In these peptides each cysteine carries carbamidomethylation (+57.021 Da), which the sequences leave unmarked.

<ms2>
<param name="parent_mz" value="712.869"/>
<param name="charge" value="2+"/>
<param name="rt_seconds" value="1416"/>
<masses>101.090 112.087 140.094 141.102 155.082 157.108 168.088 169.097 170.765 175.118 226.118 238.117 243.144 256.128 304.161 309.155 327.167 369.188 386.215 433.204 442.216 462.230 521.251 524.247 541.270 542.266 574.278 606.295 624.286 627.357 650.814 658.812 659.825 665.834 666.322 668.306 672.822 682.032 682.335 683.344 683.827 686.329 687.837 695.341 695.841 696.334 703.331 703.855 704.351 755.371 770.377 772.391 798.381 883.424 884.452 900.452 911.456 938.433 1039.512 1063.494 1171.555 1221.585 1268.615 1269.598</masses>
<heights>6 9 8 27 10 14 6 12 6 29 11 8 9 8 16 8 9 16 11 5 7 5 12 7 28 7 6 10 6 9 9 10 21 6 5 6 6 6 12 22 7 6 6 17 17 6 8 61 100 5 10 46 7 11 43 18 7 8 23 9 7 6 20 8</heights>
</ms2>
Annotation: 704.351 (parent-NH3^2+), 703.855 (parent-H2O^2+), 884.452 (y7), 175.118 (y1), 541.270 (b5), 1039.512 (b9), 1268.615 (y11), 369.188 (y3-NH3), 157.108 (y1-H2O), 226.118 (int. QP), 386.215 (y3), 770.377 (a7), 627.357 (y5), 112.087 (R-NH3 immonium), 524.247 (b5-NH3), 911.456 (b8), 798.381 (b7), 1171.555 (y10)
Sequence: RPTADQELQPNR, probability 0.99
PTMs: none
Molecular formula: C58H97N21O21
Neutral mass: 1423.723 Da

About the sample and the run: Taxon: Marchantia polymorpha. Recorded for this sample: run type: fraction series; material: thallus with rhizoids; pooled conditions: Tak-1, Tak-2, Mpfer-1, Mpmri-1; extract: strong cation exchange fractionation; fraction: SCX fraction 8. The digest was prepared with trypsin. Recorded with HCD fragmentation (instrument: Q Exactive Plus).